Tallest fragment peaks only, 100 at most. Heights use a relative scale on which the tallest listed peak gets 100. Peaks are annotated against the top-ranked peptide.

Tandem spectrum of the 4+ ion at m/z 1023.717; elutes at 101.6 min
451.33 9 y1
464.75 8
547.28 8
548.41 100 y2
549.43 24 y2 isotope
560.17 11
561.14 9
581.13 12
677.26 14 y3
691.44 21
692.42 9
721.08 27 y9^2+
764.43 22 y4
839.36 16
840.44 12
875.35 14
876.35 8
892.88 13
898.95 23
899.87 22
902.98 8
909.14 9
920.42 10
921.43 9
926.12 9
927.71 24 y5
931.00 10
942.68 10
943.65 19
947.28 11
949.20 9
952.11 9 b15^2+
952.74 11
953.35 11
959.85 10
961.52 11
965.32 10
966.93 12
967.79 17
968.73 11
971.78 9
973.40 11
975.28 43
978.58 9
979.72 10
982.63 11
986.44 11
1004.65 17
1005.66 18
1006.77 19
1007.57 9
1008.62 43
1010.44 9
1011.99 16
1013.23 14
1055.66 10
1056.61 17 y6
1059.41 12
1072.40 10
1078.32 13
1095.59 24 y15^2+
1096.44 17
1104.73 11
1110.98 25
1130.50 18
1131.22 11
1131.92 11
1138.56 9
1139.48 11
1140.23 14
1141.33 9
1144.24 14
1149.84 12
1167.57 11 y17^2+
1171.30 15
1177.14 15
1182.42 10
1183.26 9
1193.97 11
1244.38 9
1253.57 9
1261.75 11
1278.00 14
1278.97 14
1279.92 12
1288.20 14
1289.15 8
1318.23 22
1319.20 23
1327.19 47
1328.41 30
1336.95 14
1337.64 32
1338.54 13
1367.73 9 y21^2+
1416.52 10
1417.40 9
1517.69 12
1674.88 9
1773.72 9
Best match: [TMTpro]-SEGFELYNNSAQNGSPES[Phospho]PQMPWTEYSEPK[TMTpro] (low, 55%); [TMTpro]-SEGFELYNNSAQNGS[Phospho]PESPQMPWTEYSEPK[TMTpro] (very low, 35%)
Positional isomers that this scan does not fully resolve.
Precursor neutral mass: 4090.839 Da

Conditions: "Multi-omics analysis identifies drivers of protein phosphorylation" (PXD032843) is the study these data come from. The sample is from Mus musculus. Experimental condition: strain: Collaborative Cross strains (mixed in multiplex); material: kidney; treatment: fasted 6 hours; extract: Fe-NTA phosphopeptide enrichment; multiplexed samples: male and female mice of 58 Collaborative Cross strains plus pooled reference. The digestion used trypsin. Ion dissociation was performed by CID. Low-resolution MS/MS; allow 0.5 m/z on fragment masses.